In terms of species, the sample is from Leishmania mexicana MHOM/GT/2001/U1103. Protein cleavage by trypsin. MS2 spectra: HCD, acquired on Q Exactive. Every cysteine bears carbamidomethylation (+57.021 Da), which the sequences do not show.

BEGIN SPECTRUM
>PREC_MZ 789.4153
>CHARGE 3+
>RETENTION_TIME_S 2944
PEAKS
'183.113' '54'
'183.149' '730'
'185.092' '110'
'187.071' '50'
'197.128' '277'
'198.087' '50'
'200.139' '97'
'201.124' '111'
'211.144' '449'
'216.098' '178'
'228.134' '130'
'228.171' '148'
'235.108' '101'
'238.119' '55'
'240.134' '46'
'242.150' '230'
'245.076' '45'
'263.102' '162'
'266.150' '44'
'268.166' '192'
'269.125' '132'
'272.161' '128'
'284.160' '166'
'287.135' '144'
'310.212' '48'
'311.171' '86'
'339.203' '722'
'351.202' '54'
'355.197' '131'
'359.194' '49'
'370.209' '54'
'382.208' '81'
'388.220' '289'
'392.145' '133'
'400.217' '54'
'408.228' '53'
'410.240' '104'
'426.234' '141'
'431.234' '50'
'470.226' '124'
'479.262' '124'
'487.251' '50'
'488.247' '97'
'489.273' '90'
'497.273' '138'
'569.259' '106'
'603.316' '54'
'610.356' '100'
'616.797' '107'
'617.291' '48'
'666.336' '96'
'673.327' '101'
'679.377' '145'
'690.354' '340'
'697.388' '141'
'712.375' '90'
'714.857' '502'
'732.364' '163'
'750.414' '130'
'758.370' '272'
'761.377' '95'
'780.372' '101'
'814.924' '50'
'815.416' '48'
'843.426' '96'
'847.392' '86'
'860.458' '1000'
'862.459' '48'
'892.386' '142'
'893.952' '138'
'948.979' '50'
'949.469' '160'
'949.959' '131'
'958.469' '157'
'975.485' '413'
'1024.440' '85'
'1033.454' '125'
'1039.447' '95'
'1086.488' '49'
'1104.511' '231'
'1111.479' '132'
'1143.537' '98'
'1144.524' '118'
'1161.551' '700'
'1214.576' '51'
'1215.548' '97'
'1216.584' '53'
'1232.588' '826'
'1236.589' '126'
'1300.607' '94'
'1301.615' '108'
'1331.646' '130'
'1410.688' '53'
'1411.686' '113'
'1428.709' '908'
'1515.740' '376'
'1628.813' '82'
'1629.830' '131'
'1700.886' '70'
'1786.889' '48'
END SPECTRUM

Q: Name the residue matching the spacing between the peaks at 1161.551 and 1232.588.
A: The gap is 71.037, which matches alanine (A), residue mass 71.037.

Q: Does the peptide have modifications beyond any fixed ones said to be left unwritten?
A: No modification to report.

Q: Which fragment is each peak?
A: 489.273 -> y4 | 603.316 -> y5 | 690.354 -> y6 | 860.458 -> y8 | 975.485 -> y9 | 488.247 -> y9²⁺ | 1161.551 -> y11 | 1232.588 -> y12 | 616.797 -> y12²⁺ | 1331.646 -> y13 | 666.336 -> y13²⁺ | 1428.709 -> y14 | 714.857 -> y14²⁺ | 1515.740 -> y15 | 758.370 -> y15²⁺ | 1628.813 -> y16 | 814.924 -> y16²⁺ | 1786.889 -> y18 | 893.952 -> y18²⁺ | 242.150 -> b3 | 339.203 -> b4 | 673.327 -> y6-NH3 | 843.426 -> y8-NH3 | 958.469 -> y9-NH3 | 1143.537 -> y11-H2O | 1144.524 -> y11-NH3 | 1214.576 -> y12-H2O | 1215.548 -> y12-NH3 | 1410.688 -> y14-H2O | 1411.686 -> y14-NH3 | 948.979 -> y19-H2O²⁺ | 949.469 -> y19-NH3²⁺ | 183.113 -> int(LS-H2O) | 183.149 -> int(PL-CO) | 185.092 -> int(SP) | 187.071 -> int(GE) | 197.128 -> int(PV) | 198.087 -> int(QS-H2O) | 201.124 -> int(LS) | 211.144 -> int(PL) | 216.098 -> int(QS) | 228.134 -> int(VAG) | 240.134 -> int(AAP) | 245.076 -> int(ED) | 266.150 -> int(SPV-H2O) | 268.166 -> int(PVA) | 269.125 -> int(QSA-H2O) | 272.161 -> int(SAL) | 284.160 -> int(SPV) | 287.135 -> int(QSA) | 355.197 -> int(SPVA) | 359.194 -> int(SALS) | 400.217 -> int(LQSA) | 410.240 -> int(APLQ) | 426.234 -> int(PLQS) | 497.273 -> int(PLQSA) | 569.259 -> int(PVAGED) | 610.356 -> int(PLQSAL) | 1629.830 -> y16 iso1

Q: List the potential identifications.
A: VAAPLQSALSPVAGEDGLSNRGEK
Confidence in the match: almost certain

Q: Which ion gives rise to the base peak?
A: Ion y8 is the peak at m/z 860.458: the last 8 residues (GLSNRGEK), charge 1+.

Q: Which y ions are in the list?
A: y4, y5, y6, y8, y9, y11, y12, y13, y14, y15, y16 and y18.

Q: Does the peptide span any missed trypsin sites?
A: The sequence shows 1: after R21.